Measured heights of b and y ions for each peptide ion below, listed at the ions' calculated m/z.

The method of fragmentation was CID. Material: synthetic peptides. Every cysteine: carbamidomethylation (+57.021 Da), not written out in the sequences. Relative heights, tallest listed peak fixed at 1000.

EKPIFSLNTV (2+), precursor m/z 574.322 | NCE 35
mz[219.134]=189(y2) mz[258.145]=76(b2) mz[333.177]=132(y3) mz[355.198]=19(b3) mz[446.261]=113(y4) mz[465.258]=19(b8(2+)) mz[468.282]=321(b4) mz[509.800]=57(y9(2+))
mz[515.782]=717(b9(2+)) mz[533.293]=434(y5) mz[615.350]=321(b5) mz[680.361]=472(y6) mz[702.382]=94(b6) mz[793.445]=19(y7) mz[815.466]=113(b7) mz[890.498]=1000(y8)
mz[929.509]=189(b8) mz[1030.557]=94(b9)

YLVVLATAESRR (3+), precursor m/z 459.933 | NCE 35
mz[277.155]=130(b2) mz[376.223]=30(b3) mz[395.712]=20(y7(2+)) mz[452.254]=40(y8(2+)) mz[501.788]=120(y9(2+)) mz[551.322]=1000(y10(2+)) mz[607.864]=70(y11(2+))

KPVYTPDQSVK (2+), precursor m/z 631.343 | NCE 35
mz[226.155]=107(b2) mz[246.181]=36(y2) mz[325.223]=89(b3) mz[333.213]=36(y3) mz[401.211]=36(b7(2+)) mz[461.272]=589(y4) mz[488.287]=214(b4) mz[508.756]=54(b9(2+))
mz[558.290]=161(b10(2+)) mz[567.295]=1000(y10(2+)) mz[576.299]=18(y5) mz[589.334]=214(b5) mz[673.352]=500(y6) mz[774.399]=482(y7) mz[801.414]=536(b7) mz[929.473]=54(b8)
mz[937.463]=911(y8) mz[1016.505]=71(b9) mz[1036.531]=393(y9) mz[1115.573]=196(b10) mz[1133.584]=571(y10)

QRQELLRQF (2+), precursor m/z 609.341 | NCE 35
mz[285.167]=167(b2) mz[294.145]=56(y2) mz[413.226]=56(b3) mz[450.246]=278(y3) mz[462.772]=1000(b7(2+)) mz[526.802]=833(b8(2+)) mz[542.268]=444(b4) mz[545.312]=167(y8(2+))
mz[563.330]=222(y4) mz[655.352]=167(b5) mz[676.414]=694(y5) mz[768.436]=306(b6) mz[805.457]=167(y6) mz[924.537]=56(b7) mz[933.515]=472(y7)

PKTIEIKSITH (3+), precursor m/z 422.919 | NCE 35
mz[129.066]=190(y2(2+)) mz[156.077]=150(y1) mz[185.608]=90(y3(2+)) mz[226.155]=150(b2) mz[229.124]=10(y4(2+)) mz[257.124]=60(y2) mz[285.168]=20(b5(2+)) mz[293.171]=70(y5(2+))
mz[327.203]=50(b3) mz[341.710]=30(b6(2+)) mz[349.713]=1000(y6(2+)) mz[370.208]=40(y3) mz[405.758]=110(b7(2+)) mz[414.235]=150(y7(2+)) mz[440.287]=50(b4) mz[449.274]=10(b8(2+))
mz[457.241]=380(y4) mz[470.777]=80(y8(2+)) mz[505.816]=40(b9(2+)) mz[521.301]=630(y9(2+)) mz[556.340]=110(b10(2+)) mz[569.329]=340(b5) mz[585.336]=580(y5) mz[682.413]=150(b6)
mz[698.420]=100(y6) mz[810.508]=20(b7) mz[827.462]=60(y7)

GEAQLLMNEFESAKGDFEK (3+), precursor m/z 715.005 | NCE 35
mz[258.108]=40(b3) mz[386.167]=40(b4) mz[423.224]=10(y3) mz[441.222]=40(y8(2+)) mz[499.251]=110(b5) mz[505.743]=30(y9(2+)) mz[579.277]=40(y10(2+)) mz[595.272]=70(y5)
mz[612.335]=150(b6) mz[643.799]=50(y11(2+)) mz[700.820]=340(y12(2+)) mz[743.376]=60(b7) mz[766.340]=830(y13(2+)) mz[822.882]=1000(y14(2+)) mz[857.419]=20(b8) mz[860.896]=10(b16(2+))
mz[879.424]=690(y15(2+)) mz[881.436]=20(y8) mz[934.430]=20(b17(2+)) mz[943.454]=210(y16(2+)) mz[978.972]=240(y17(2+)) mz[986.461]=10(b9)

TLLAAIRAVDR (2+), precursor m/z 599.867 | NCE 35
mz[175.119]=160(y1) mz[215.139]=110(b2) mz[290.146]=20(y2) mz[328.223]=60(b3) mz[389.214]=20(y3) mz[399.260]=40(b4) mz[400.741]=20(y7(2+)) mz[436.259]=40(y8(2+))
mz[460.251]=110(y4) mz[470.297]=50(b5) mz[492.801]=100(y9(2+)) mz[549.343]=40(y10(2+)) mz[583.381]=40(b6) mz[739.482]=70(b7) mz[810.520]=50(b8) mz[871.511]=10(y8)
mz[909.588]=50(b9) mz[1024.615]=1000(b10)

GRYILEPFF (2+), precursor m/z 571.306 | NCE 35
mz[166.086]=30(y1) mz[313.155]=50(y2) mz[410.207]=880(y3) mz[415.232]=60(b7(2+)) mz[488.766]=370(b8(2+)) mz[490.277]=60(b4) mz[539.250]=160(y4) mz[542.795]=30(y8(2+))
mz[603.361]=190(b5) mz[652.334]=30(y5) mz[732.404]=1000(b6) mz[829.457]=20(b7) mz[976.525]=190(b8)

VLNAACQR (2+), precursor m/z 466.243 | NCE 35
mz[175.119]=60(y1) mz[213.160]=300(b2) mz[303.178]=50(y2) mz[327.203]=160(b3) mz[360.166]=320(y6(2+)) mz[398.240]=190(b4) mz[416.708]=150(y7(2+)) mz[463.208]=20(y3)
mz[534.245]=440(y4) mz[605.282]=260(y5) mz[629.308]=20(b6) mz[719.325]=1000(y6) mz[757.366]=30(b7) mz[832.409]=20(y7)

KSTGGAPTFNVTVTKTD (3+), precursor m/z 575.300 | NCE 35
mz[235.092]=140(y2) mz[282.155]=10(y5(2+)) mz[332.679]=70(y6(2+)) mz[363.187]=110(y3) mz[374.203]=30(b4) mz[382.213]=40(y7(2+)) mz[424.219]=30(b9(2+)) mz[431.225]=40(b5)
mz[439.235]=60(y8(2+)) mz[464.235]=340(y4) mz[481.241]=200(b10(2+)) mz[502.262]=160(b6) mz[512.769]=90(y9(2+)) mz[530.775]=780(b11(2+)) mz[563.304]=690(y5) mz[581.299]=60(b12(2+))
mz[599.315]=10(b7) mz[611.819]=40(y11(2+)) mz[630.833]=240(b13(2+)) mz[647.338]=60(y12(2+)) mz[664.351]=1000(y6) mz[675.849]=10(y13(2+)) mz[681.357]=270(b14(2+)) mz[700.362]=50(b8)
mz[745.404]=790(b15(2+)) mz[754.883]=20(y15(2+)) mz[763.420]=60(y7) mz[795.928]=760(b16(2+)) mz[798.399]=70(y16(2+)) mz[847.431]=70(b9) mz[877.463]=30(y8) mz[961.474]=80(b10)
mz[1060.542]=60(b11) mz[1260.658]=20(b13)